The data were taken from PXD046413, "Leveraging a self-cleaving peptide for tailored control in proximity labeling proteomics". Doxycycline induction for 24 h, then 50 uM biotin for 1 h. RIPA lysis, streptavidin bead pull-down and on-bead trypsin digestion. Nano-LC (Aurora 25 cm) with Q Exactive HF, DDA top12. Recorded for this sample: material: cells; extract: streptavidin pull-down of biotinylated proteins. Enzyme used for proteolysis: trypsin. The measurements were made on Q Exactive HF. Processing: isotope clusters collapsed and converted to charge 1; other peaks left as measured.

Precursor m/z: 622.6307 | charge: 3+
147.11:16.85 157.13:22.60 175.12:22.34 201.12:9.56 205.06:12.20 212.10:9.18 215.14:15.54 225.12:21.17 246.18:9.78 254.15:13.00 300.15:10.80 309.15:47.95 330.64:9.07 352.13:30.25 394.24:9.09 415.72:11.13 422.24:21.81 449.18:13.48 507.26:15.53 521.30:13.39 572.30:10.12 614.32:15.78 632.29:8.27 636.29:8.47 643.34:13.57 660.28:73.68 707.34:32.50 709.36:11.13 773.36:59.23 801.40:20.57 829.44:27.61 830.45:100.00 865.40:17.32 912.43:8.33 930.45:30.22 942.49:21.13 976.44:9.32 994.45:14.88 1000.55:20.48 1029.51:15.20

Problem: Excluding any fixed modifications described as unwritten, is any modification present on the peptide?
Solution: Yes, list oxidation on M1 and oxidation on M15.

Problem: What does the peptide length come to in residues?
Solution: 17 residues long.

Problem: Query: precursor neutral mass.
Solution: Evaluating 3 × (m/z − 1.00728) gives 1864.870 Da.

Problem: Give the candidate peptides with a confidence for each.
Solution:
  M(ox)GFPPNIVESAAENM(ox)VK (0.99)

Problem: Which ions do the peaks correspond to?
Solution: y1 (147.11), b2 (205.06), y2 (246.18), PPN internal (309.15), b3 (352.13), PPNI internal (422.24), b4 (449.18), y4 (507.26), PPNIV internal (521.30), y5-CH4SO (572.30), a6 (632.29), y5 (636.29), y6-CH4SO (643.34), b6 (660.28), y6 (707.34), y13^2+ (709.36), b7 (773.36), y8-CH4SO (801.40), y8 (865.40), y9-CH4SO (930.45), y9-H2O (976.44), y9 (994.45), y10-CH4SO (1029.51)

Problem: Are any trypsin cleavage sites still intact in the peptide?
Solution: Missed sites: 0.

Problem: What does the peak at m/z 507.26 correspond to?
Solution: What appears at m/z 507.26 is y4, namely the last 4 residues (NMVK), charge 1+.

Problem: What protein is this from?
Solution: Succinate--CoA ligase [ADP-forming] subunit beta, mitochondrial (SUCLA2, Q9P2R7), residues 226 to 242.